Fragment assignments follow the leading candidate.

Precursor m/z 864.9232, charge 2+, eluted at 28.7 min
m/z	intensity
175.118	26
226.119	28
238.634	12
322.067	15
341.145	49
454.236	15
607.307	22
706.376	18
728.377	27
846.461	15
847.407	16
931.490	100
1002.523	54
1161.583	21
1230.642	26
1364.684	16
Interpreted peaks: 175.118 is y1+ +R, 607.307 is y5+, 706.376 is y6+ +V, 931.490 is y8+ +PQ, 1002.523 is y9+ +A, 1230.642 is y11+ +DL, 728.377 is y13++ +PQ, 226.119 is int PQ, 341.145 is int PQD
Rank 1: DSAPQDLAPQVSAHHR
Match probability: 90%
Calculated mass: 1727.8339 Da | Mass error: -1.2 ppm | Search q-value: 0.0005 | Protein's organism: Homo sapiens | Precursor neutral mass: 1727.832 Da

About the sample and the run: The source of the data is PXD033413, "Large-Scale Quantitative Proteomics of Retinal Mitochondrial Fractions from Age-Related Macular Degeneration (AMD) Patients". The origin of the sample is Homo sapiens. Protease for the digest: trypsin. Data were collected on Orbitrap Fusion Lumos.